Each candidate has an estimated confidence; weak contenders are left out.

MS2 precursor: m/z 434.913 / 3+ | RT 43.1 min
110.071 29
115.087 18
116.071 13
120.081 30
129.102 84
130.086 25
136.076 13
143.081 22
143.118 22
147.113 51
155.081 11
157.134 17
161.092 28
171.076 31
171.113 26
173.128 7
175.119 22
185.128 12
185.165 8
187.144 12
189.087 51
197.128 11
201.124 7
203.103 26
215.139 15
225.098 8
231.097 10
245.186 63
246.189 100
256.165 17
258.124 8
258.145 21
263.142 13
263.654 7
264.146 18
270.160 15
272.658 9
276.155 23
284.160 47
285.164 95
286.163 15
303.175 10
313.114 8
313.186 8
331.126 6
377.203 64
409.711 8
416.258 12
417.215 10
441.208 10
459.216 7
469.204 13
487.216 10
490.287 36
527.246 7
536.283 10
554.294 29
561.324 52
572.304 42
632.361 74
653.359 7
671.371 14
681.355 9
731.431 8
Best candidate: LKGDGTVAAITEK
Confidence in the match: confident, 99%
Alternatives: none
Chemical formula: C56H99N15O20
From protein: Transporter (SLC6A11, E1BPI1)
Neutral mass: 1301.717 Da
Assignments:
129.102: y1-H2O
130.086: y1-NH3
147.113: y1
256.165: int. AAI
258.145: y2-H2O
276.155: y2
331.126: int. GDGT
377.203: y3
490.287: y4
554.294: b6-H2O
561.324: y5
572.304: b6
632.361: y6
653.359: b7-H2O
671.371: b7
731.431: y7

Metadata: Origin (species): Bos taurus. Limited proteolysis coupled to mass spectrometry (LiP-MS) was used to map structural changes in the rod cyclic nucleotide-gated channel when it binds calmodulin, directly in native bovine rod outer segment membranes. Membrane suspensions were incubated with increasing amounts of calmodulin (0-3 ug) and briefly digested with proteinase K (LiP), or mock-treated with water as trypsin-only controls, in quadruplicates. Experimental condition: material: rod outer segment membranes. Protein cleavage by trypsin. Instrument used: Orbitrap Exploris 480. Fragmentation used: HCD.